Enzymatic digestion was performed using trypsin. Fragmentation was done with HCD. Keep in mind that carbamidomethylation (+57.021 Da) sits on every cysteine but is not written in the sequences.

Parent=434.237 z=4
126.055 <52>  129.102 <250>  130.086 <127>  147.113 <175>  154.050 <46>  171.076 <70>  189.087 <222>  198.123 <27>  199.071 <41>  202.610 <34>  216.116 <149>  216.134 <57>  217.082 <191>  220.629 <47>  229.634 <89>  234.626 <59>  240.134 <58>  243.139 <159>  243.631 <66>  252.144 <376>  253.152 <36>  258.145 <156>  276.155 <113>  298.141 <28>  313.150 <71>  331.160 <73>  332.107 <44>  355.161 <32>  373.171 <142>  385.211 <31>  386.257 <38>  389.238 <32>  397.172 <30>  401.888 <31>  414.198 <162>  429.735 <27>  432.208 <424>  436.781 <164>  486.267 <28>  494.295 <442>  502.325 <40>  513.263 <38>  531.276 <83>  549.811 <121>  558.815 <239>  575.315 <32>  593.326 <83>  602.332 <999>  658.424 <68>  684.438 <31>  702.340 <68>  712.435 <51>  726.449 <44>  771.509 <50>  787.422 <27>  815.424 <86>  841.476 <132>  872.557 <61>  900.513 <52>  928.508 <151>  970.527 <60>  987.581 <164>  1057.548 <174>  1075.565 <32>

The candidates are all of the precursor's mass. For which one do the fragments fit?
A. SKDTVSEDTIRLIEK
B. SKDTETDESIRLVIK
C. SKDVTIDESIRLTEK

(A)
Number of matched b and y ions: 18 for A, 4 for B and 7 for C.

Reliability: firm, 99%
Peak identities: 147.113: y1; 276.155: y2; 389.238: y3; 502.325: y4; 658.424: y5; 771.509: y6; 386.257: y6^2; 872.557: y7; 436.781: y7^2; 987.581: y8; 494.295: y8^2; 558.815: y9^2; 602.332: y10^2; 401.888: y10^3; 216.134: b2; 331.160: b3; 432.208: b4; 531.276: b5; 129.102: y1-18; 130.086: y1-17; 258.145: y2-18; 549.811: y9-18^2; 593.326: y10-18^2; 198.123: b2-18; 313.150: b3-18; 414.198: b4-18; 513.263: b5-18; 429.735: p-18^4; 189.087: internal DT-28; 199.071: internal DT-18; 217.082: internal DT; 332.107: internal SED; 486.267: internal DTIR